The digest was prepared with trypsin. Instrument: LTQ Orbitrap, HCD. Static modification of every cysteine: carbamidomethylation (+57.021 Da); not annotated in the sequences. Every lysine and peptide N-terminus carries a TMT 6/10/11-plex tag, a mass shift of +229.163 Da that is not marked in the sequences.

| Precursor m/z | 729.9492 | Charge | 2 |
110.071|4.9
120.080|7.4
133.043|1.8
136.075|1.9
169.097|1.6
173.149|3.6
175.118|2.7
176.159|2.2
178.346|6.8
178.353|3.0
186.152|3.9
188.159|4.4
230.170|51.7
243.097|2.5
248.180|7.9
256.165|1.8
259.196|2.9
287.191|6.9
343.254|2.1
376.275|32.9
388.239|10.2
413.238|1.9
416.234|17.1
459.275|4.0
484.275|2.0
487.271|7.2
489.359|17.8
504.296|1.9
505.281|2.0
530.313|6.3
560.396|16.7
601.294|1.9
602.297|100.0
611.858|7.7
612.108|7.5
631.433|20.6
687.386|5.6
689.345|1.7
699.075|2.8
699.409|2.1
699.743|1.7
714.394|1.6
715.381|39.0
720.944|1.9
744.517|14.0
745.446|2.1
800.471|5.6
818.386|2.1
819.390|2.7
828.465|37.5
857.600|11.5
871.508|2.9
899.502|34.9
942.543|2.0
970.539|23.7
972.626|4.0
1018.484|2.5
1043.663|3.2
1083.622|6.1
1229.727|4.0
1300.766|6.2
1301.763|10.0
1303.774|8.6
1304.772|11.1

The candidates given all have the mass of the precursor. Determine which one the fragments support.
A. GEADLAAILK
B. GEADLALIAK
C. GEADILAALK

Result: C, GEADILAALK. b and y ions with a match: 13 for A, 13 for B and 17 for C.

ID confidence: high
Ions assigned: y1 at 376.28, y2 at 489.36, y3 at 560.40, y4 at 631.43, y5 at 744.52, y6 at 857.60, y7 at 972.63, y8 at 1043.66, b1 at 287.19, b2 at 416.23, b3 at 487.27, b4 at 602.30, b5 at 715.38, b6 at 828.47, b7 at 899.50, b8 at 970.54, b9 at 1083.62, a1 at 259.20, a2 at 388.24, a3 at 459.28, a5 at 687.39, a6 at 800.47, a7 at 871.51, a8 at 942.54, precursor-H2O++ at 720.94, internal LAA at 256.17, internal ADIL at 413.24, cleaved tag at 230.17